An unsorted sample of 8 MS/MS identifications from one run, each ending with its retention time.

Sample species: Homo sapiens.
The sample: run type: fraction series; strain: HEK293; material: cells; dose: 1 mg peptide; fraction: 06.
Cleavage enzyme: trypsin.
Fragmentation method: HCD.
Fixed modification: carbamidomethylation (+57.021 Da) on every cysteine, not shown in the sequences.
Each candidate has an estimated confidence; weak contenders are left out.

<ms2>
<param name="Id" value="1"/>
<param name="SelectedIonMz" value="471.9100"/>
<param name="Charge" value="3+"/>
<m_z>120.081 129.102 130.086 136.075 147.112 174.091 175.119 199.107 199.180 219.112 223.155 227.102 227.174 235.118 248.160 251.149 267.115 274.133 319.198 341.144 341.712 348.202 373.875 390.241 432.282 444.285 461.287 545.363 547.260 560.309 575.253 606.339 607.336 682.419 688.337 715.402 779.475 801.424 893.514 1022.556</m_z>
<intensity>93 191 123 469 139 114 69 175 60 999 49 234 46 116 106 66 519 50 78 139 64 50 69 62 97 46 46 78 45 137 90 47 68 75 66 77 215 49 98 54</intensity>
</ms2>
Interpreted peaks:
mz,ion
147.112,y1 +K
248.160,y2 +T
319.198,y3 +A
432.282,y4 +I
545.363,y5 +I
682.419,y6 +H
341.712,y6²⁺
779.475,y7 +P
390.241,y7²⁺
893.514,y8 +N
1022.556,y9 +Q[Deamidated]
560.309,y10²⁺ +P
373.875,y10³⁺
129.102,y1-H2O
130.086,y1-NH3
267.115,a2
199.107,internal PQ[Deamidated]-CO
199.180,internal II-CO
223.155,internal HI-CO
227.102,internal PQ[Deamidated]
227.174,internal II
235.118,internal PH
251.149,internal HI
341.144,internal PQ[Deamidated]N
348.202,internal PHI
461.287,internal PHII
575.253,internal PQ[Deamidated]NPH
688.337,internal PQ[Deamidated]NPHI
136.075,imm Y
Possible peptides: {"YMPQ[Deamidated]NPHIIATK": "probable", "YMPQN[Deamidated]PHIIATK": "unlikely"}
Positional isomers that this scan does not fully resolve.
RT: 17.8 min

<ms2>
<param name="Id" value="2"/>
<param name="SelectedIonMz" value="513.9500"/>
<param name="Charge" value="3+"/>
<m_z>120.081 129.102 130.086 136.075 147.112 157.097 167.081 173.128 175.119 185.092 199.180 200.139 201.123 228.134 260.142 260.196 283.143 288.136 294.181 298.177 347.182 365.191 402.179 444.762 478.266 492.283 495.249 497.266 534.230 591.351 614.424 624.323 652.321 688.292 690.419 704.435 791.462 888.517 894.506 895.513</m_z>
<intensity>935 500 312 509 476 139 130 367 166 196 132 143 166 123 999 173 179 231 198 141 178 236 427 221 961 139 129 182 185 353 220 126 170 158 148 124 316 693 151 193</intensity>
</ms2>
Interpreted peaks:
mz,ion
147.112,y1 +K
294.181,y2 +F
478.266,y4 +PS
591.351,y5 +L
704.435,y6 +L
791.462,y7 +S
888.517,y8 +P
444.762,y8²⁺
288.136,b2 +[Carbamyl]-ML
402.179,b3 +N
652.321,b5 +IH
129.102,y1-H2O
130.086,y1-NH3
260.142,a2
624.323,a5
157.097,internal PS-CO
167.081,internal PS-H2O
173.128,internal SL-CO
185.092,internal PS
200.139,internal LN-CO
201.123,internal SL
228.134,internal LN
298.177,internal PSL
365.191,internal NIH
120.081,imm F
Possible peptides: {"[Carbamyl]-MLNIHPSLLPSFK": "confident"}
RT: 70.6 min

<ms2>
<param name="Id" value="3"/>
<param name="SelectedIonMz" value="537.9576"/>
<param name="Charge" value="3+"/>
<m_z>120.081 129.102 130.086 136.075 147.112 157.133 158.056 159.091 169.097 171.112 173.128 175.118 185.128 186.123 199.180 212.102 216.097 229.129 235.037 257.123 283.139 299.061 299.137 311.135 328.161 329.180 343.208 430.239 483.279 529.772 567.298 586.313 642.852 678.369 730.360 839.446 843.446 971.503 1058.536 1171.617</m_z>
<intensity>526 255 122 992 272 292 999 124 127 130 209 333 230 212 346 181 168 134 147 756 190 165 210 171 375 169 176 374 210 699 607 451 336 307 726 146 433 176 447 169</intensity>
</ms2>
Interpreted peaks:
mz,ion
175.118,y1 +R
343.208,y3 +PA
430.239,y4 +S
567.298,y5 +H
730.360,y6 +Y
843.446,y7 +L
971.503,y8 +Q
1058.536,y9 +S
529.772,y9²⁺
1171.617,y10 +L
586.313,y10²⁺
642.852,y11²⁺ +L
678.369,y12²⁺ +A
158.056,b1 +[Carbamyl]-N
257.123,b2 +V
328.161,b3 +A
311.135,b3-NH3
229.129,a2
157.133,internal AL-CO
169.097,internal PA
171.112,internal VA
185.128,internal AL
216.097,internal SQ
329.180,internal LSQ
136.075,imm Y
Possible peptides: {"[Carbamyl]-NVALLSQLYHSPAR": "confident"}
RT: 90.0 min

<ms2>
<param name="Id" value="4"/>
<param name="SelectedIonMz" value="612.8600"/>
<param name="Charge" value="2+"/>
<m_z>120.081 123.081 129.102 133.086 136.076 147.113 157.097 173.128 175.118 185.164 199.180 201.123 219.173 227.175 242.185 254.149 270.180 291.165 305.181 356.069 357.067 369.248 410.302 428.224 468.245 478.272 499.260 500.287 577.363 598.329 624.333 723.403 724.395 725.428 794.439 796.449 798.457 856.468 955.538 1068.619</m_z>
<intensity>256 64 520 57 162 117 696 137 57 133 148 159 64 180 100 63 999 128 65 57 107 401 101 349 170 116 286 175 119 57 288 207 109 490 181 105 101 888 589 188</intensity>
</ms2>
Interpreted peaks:
mz,ion
147.113,y1 +K
291.165,y3 +GS
428.224,y4 +H
499.260,y5 +A
725.428,y7 +LL
856.468,y8 +M
955.538,y9 +V
478.272,y9²⁺
1068.619,y10 +L
157.097,b1 +[Carbamyl]-L
270.180,b2 +L
369.248,b3 +V
500.287,b4 +M
129.102,a1
242.185,a2
199.180,internal LL-CO
227.175,internal LL
Possible peptides: {"[Carbamyl]-LLVMLLAHGSK": "confident"}
RT: 157.9 min

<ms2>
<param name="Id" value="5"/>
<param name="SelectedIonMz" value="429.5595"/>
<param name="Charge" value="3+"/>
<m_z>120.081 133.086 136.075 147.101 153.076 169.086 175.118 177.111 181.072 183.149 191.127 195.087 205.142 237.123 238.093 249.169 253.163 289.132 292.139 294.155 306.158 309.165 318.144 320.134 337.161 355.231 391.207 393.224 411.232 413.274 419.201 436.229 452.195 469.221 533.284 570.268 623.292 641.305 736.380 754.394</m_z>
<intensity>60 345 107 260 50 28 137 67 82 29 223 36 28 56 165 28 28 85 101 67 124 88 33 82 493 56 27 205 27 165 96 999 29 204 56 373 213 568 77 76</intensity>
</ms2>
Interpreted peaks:
mz,ion
175.118,y1 +R
306.158,y2 +M
469.221,y3 +Y
570.268,y4 +T
641.305,y5 +A
754.394,y6 +L
181.072,b1 +[Carbamyl]-H
238.093,b2 +G
337.161,b3 +V
169.086,b3²⁺
436.229,b4 +V
533.284,b5 +P
289.132,y2-NH3
452.195,y3-NH3
623.292,y5-H2O
736.380,y6-H2O
153.076,a1
309.165,a3
136.075,imm Y
Possible peptides: {"[Carbamyl]-HGVVPLATYMR": "confident"}
RT: 56.5 min

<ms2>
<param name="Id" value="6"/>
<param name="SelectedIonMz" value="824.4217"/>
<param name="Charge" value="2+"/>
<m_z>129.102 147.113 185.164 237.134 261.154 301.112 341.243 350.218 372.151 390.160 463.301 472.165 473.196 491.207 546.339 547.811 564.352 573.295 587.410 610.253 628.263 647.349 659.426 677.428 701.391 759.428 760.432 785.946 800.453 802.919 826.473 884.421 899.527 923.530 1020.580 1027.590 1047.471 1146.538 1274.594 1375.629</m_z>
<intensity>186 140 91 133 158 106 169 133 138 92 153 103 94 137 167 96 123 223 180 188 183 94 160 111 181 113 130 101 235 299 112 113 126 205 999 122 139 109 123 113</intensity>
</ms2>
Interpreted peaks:
mz,ion
147.113,y1 +K
261.154,y2 +N
826.473,y8
923.530,y9 +P
1020.580,y10 +P
390.160,b4
491.207,b5 +T
628.263,b6 +H
1047.471,b11
1146.538,b12 +V
1274.594,b13 +Q
129.102,y1-H2O
301.112,b3-H2O
372.151,b4-H2O
473.196,b5-H2O
610.253,b6-H2O
Possible peptides: {"[Carbamyl]-SSTATHPPGPAVQLNK": "confident"}
RT: 16.8 min

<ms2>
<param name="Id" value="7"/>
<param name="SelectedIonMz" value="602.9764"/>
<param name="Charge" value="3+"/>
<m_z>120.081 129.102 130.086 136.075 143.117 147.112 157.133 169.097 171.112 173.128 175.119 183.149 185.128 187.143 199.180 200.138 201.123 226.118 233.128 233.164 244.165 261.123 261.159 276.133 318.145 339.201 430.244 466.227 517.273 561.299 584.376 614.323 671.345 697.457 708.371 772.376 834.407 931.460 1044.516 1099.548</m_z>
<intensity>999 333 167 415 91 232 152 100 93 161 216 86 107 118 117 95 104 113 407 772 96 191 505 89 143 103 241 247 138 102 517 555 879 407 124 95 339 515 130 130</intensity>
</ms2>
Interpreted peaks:
mz,ion
175.119,y1 +R
430.244,y4 +PAS
517.273,y5 +S
614.323,y6 +P
671.345,y7 +G
834.407,y8 +Y
931.460,y9 +P
1099.548,y11 +PA
261.159,b2 +LF
561.299,b5 +QTA
708.371,b6 +F
233.164,a2
169.097,internal PA
233.128,internal PY-CO
261.123,internal PY
276.133,internal FQ
318.145,internal PYG
120.081,imm F
136.075,imm Y
Possible peptides: {"LFQTAFPAPYGPSPASR": "confident"}
RT: 72.1 min

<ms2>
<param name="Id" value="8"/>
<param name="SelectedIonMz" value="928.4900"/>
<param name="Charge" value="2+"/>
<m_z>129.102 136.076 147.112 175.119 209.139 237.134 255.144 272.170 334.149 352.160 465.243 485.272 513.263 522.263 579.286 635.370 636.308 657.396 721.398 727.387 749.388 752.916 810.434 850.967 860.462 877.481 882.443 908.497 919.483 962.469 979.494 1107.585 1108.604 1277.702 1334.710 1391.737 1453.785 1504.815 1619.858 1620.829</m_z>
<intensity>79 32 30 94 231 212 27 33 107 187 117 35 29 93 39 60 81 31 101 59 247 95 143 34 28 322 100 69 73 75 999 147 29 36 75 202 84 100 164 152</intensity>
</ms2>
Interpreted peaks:
mz,ion
175.119,y1 +R
882.443,y7
979.494,y8 +P
1107.585,y9 +K
1277.702,y11 +GL
1334.710,y12 +G
1391.737,y13 +G
1504.815,y14 +L
752.916,y14²⁺
1619.858,y15 +D
810.434,y15²⁺
237.134,b2 +HV
352.160,b3 +D
465.243,b4 +L
522.263,b5 +G
579.286,b6 +G
636.308,b7 +G
749.388,b8 +L
877.481,b9 +K
962.469,y8-NH3
850.967,y16-H2O²⁺
334.149,b3-H2O
860.462,b9-NH3
209.139,a2
721.398,a8
919.483,precursor-H2O²⁺
136.076,imm Y
Possible peptides: {"HVDLGGGLKPPGYYVQR": "confident"}
RT: 39.4 min